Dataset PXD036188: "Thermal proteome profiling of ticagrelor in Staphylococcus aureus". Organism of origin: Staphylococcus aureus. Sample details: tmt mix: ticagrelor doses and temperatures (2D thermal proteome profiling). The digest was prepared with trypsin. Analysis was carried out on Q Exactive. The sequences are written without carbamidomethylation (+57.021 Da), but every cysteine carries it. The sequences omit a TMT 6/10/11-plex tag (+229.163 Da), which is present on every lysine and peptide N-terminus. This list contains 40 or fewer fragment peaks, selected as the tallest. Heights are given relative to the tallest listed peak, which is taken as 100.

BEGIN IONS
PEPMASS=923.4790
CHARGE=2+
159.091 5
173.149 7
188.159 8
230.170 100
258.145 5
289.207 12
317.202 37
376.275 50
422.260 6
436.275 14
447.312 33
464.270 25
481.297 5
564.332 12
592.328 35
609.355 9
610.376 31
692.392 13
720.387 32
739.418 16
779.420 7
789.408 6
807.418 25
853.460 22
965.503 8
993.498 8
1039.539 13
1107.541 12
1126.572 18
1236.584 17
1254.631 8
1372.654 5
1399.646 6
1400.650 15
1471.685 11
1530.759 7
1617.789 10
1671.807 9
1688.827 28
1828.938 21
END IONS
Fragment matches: y1 +K 376.28, y2 +A 447.31, y3 +Y 610.38, y4 +E 739.42, y5 +N 853.46, y6 +W 1039.54, y7 +S 1126.57, y8 +Q 1254.63, b1 +S 317.20, b2 +F 464.27, b3 +Q 592.33, b4 +Q 720.39, b5 +S 807.42, b6 +W 993.50, b7 +N 1107.54, b8 +E 1236.58, b9 +Y 1399.65, b5-H2O 789.41, a1 289.21, a2 436.28, a3 564.33, a4 692.39, a5 779.42, a6 965.50, imm. W 159.09, tag ion 230.17
Proposed peptides: {"SFQQSWNEYAK": 0.99}
Molecular formula: C79[13C]8H126N18[15N]2O24; Precursor mass error: -1.5 ppm; Intensity explained: 79%; Bond coverage: 10 of 10; Neutral mass: 1844.943 Da; Order taken from the database: none